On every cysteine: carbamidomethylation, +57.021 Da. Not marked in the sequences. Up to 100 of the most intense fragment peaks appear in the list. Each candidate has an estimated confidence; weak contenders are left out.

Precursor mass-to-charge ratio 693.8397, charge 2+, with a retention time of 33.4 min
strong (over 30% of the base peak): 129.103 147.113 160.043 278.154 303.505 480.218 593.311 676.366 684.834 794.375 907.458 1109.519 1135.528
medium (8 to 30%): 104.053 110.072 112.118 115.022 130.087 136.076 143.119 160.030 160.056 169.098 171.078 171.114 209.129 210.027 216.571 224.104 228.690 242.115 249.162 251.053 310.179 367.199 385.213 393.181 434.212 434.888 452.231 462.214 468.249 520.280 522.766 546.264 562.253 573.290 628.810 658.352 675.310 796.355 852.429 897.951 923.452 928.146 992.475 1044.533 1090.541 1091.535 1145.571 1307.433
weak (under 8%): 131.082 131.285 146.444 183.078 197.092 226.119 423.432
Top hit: [Acetyl]-AQTHLTSAAADMK (likely)
Marked peaks: precursor-H2O^2 684.834; y2 278.154; y8 794.375; y9 907.458; y1-H2O 129.103; b11 1109.519; y1 147.113; b4 480.218; b5 593.311; y11^2 573.290; y10^2 522.766; b2 242.115; y11 1145.571; imm. H 110.072; y10 1044.533; y3 393.181; y7-H2O 675.310; imm. M 104.053; y1-NH3 130.087; b4-H2O 462.214; b8 852.429; y12-NH3^2 628.810; b9 923.452; b2-H2O 224.104; b11-H2O^2 546.264

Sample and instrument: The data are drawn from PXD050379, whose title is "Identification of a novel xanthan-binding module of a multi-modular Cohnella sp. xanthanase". Organism: Cohnella sp. The proteins were cleaved with trypsin. The instrument in this experiment was Q Exactive HF; ions were fragmented by HCD.